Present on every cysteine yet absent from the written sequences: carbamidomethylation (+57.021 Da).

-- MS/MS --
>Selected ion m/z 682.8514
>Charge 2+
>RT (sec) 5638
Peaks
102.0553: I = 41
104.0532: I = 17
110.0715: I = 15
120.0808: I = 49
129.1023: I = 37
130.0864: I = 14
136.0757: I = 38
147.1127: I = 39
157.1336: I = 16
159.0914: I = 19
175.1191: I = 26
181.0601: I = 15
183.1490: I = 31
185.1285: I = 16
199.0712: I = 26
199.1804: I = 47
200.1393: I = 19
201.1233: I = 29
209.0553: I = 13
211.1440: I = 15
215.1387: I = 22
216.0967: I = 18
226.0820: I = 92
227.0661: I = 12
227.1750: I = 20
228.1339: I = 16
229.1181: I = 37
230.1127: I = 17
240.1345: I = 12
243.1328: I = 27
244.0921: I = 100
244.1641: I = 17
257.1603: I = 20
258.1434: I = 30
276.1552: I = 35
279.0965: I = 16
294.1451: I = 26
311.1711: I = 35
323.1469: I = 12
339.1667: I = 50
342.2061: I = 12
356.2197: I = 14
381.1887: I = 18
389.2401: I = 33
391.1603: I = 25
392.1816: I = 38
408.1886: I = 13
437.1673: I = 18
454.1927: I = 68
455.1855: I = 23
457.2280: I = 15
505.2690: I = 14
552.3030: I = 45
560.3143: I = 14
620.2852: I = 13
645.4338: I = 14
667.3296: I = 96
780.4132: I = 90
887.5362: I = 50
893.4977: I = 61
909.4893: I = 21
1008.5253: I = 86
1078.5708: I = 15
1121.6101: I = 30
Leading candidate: ENLDLIDYLEK [almost certain, 99%]
Modifications: none | Chemical formula: C61H97N13O22 | Calculated mass: 1363.6871 Da | Intensity explained: 67% | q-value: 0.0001 | Taxon: Giardia intestinalis | Measured neutral mass: 1363.688 Da
Annotation: 147.1127 -> y1+, 276.1552 -> y2+, 389.2401 -> y3+, 552.3030 -> y4+, 667.3296 -> y5+, 780.4132 -> y6+, 893.4977 -> y7+, 1008.5253 -> y8+, 1121.6101 -> y9+, 244.0921 -> b2+, 129.1023 -> y1-H2O+, 130.0864 -> y1-NH3+, 258.1434 -> y2-H2O+, 226.0820 -> b2-H2O+, 227.0661 -> b2-NH3+, 339.1667 -> b3-H2O+, 454.1927 -> b4-H2O+, 102.0553 -> a1+, 216.0967 -> a2+, 199.1804 -> LI-CO internal, 200.1393 -> NL-CO internal, 201.1233 -> LD-CO internal, 215.1387 -> LE-CO internal, 227.1750 -> LI internal, 228.1339 -> NL internal, 229.1181 -> LD internal, 243.1328 -> LE internal, 279.0965 -> DY internal, 392.1816 -> IDY internal, 457.2280 -> DLID internal, 505.2690 -> LIDY internal, 136.0757 -> immonium Y

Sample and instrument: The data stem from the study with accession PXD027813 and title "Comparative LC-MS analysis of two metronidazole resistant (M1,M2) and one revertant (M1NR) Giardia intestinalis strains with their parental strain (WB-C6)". Sample source (organism): Giardia lamblia ATCC 50803. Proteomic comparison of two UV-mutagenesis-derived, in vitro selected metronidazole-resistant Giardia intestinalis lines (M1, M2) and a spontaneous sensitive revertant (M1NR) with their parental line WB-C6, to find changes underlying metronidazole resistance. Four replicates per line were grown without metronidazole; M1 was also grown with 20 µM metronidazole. Experimental condition: material: trophozoite cells; medium: TYI-S-33; strain: WB-C6; genotype: parental, metronidazole sensitive. The protease here was trypsin. Which instrument and fragmentation? Q Exactive Plus and HCD.